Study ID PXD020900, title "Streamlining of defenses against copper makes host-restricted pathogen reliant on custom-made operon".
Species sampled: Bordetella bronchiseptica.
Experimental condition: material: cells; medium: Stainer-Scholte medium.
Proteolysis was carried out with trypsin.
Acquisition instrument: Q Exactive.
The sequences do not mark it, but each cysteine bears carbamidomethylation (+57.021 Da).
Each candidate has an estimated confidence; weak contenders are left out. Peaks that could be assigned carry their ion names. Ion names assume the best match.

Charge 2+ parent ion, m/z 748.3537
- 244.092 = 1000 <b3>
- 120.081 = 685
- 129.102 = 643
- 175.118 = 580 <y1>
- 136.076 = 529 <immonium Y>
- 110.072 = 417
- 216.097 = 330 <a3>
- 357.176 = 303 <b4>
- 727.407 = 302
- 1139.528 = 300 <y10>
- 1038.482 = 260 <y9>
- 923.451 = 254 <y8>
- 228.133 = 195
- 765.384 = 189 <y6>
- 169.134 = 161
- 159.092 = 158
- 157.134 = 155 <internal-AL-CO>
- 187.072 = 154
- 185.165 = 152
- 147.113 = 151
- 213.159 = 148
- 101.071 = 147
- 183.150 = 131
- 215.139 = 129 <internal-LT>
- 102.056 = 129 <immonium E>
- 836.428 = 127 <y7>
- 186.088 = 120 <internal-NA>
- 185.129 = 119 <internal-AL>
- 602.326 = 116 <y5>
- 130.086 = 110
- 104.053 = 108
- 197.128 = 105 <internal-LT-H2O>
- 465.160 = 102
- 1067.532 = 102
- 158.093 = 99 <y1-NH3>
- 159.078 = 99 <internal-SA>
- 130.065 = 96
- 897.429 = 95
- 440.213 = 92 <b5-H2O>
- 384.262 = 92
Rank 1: (fo)-SGALTDSAYENAIR
Certainty: 80%
Neutral mass: 1494.693 Da